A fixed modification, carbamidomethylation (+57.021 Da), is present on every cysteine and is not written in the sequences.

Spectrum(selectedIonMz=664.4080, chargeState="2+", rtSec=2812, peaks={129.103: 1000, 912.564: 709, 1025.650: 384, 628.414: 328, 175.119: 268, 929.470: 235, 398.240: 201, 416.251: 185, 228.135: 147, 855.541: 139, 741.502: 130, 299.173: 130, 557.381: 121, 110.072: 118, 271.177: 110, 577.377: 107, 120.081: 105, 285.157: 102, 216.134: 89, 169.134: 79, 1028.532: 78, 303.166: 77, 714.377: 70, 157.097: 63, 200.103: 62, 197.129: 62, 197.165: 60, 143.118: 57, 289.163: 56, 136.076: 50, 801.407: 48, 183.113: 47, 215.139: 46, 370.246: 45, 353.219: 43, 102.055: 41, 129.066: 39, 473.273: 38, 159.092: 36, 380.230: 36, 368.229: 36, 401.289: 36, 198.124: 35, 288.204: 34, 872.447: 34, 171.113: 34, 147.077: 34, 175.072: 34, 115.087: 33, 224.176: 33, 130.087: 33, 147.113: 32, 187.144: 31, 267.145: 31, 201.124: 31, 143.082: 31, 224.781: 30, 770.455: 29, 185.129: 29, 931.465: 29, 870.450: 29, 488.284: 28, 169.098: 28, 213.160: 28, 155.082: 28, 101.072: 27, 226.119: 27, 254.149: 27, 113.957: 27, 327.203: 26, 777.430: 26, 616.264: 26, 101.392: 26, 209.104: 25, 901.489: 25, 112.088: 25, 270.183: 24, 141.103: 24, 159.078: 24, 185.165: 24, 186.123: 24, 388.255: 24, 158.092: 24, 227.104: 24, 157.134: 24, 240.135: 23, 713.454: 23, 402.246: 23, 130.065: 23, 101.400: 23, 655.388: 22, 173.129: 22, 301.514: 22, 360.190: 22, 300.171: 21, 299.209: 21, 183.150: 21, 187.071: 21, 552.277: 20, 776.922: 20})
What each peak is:
mz,ion
175.119,y1+
288.204,y2+
401.289,y3+
557.381,y5+
628.414,y6+
741.502,y7+
855.541,y8+
912.564,y9+
1025.650,y10+
577.377,y11++
175.072,b2+
303.166,b3+
416.251,b4+
473.273,b5+
158.092,y1-NH3+
271.177,y2-NH3+
285.157,b3-H2O+
398.240,b4-H2O+
147.077,a2+
388.255,a4+
101.072,int AG-CO
129.066,int AG
129.103,int GV-CO
143.118,int LG-CO
157.097,int GV
157.134,int IA-CO
171.113,int LG
185.129,int IA
185.165,int VL-CO
198.124,int SK-H2O
213.160,int VL
216.134,int SK
228.135,int NI
270.183,int GVL
299.173,int NIA
299.209,int KLG
112.088,imm(R-NH3)
Peptide: SSKLGNIAGVLIR (confidence 99%)
Modified residues: none
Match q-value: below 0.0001
Protein: Translation initiation factor IF-2 (infB, A0ABY6IDD9)
Position in protein: 942-954
Organism: Streptomyces peucetius
Measured neutral mass: 1326.801 Da

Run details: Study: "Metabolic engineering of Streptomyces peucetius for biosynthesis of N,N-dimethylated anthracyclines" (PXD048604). The sample is from Streptomyces peucetius subsp. caesius. The sample was digested using trypsin. Recorded with HCD fragmentation (instrument: Q Exactive HF).